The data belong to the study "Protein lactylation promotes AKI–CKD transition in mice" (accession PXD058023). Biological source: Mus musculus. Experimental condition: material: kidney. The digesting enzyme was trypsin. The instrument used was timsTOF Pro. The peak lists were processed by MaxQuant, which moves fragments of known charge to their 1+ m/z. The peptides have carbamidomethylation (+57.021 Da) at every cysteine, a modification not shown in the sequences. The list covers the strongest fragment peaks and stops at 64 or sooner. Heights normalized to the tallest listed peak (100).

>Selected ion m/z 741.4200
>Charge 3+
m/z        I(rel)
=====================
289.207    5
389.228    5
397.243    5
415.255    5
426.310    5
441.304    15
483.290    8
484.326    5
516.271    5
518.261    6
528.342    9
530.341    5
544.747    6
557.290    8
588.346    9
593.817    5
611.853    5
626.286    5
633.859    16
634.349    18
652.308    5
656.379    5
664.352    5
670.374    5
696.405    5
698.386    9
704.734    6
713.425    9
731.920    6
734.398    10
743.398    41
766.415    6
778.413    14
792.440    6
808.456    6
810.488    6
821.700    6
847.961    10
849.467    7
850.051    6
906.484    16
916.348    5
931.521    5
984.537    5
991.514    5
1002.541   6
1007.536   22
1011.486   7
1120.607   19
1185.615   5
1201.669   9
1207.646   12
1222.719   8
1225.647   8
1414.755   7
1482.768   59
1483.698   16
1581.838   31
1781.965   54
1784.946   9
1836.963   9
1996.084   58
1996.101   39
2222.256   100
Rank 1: ILK(hib)SLGELGLEHYQAPLVR
Reliability: 30%
Runners-up: something unlisted [70%]
Precursor neutral mass: 2221.238 Da
Peak assignments: 397.24 int LK(hib)S-H2O, 415.26 int LK(hib)S, 441.30 b3, 484.33 y4, 528.34 b4, 611.85 b11-NH3^2, 698.39 y12^2, 847.96 y15^2, 1207.65 y10-H2O, 1225.65 y10, 1581.84 y14, 1781.97 y16, 1996.08 y17, 2222.26 parent